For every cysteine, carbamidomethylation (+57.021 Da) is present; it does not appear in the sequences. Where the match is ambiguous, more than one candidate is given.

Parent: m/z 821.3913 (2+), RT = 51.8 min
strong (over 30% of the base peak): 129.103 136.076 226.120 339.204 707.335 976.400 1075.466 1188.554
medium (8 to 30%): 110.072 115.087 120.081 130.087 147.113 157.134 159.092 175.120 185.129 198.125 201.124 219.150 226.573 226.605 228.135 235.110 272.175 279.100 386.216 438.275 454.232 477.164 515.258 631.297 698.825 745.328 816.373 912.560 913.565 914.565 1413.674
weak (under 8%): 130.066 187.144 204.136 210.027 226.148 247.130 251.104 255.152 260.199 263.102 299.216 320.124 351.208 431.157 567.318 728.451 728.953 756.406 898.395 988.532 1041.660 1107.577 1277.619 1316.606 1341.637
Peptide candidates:
1. DLPQIVCANCN[Ammonia-loss]GLGK [55%]
2. DLPQIVCAN[Ammonia-loss]CNGLGK [15%]
The site of the modification is ambiguous.
Ions assigned, assuming the first: 147.113: y1 | 204.136: y2 | 631.297: y6 | 745.328: y7 | 816.373: y8 | 976.400: y9 | 1075.466: y10 | 1188.554: y11 | 1316.606: y12 | 1413.674: y13 | 707.335: y13++ | 454.232: b4 | 567.318: b5 | 129.103: y1-H2O | 130.087: y1-NH3 | 698.825: y13-NH3++ | 201.124: a2 | 228.135: internal GLG | 339.204: internal LPQ | 438.275: internal PQIV

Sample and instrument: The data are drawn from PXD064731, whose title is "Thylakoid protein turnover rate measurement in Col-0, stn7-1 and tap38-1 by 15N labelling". Species sampled: Arabidopsis thaliana. Thylakoid proteins reduced (TCEP), alkylated (iodoacetamide), trypsin in-solution digest, C18 desalting; nano-LC (Ultimate 3000, PepMap C18) on Orbitrap Exploris 240 with a long acetonitrile gradient; 15N metabolic labelling for turnover. Protein digestion was performed with trypsin. Setup: Orbitrap Exploris 240, HCD.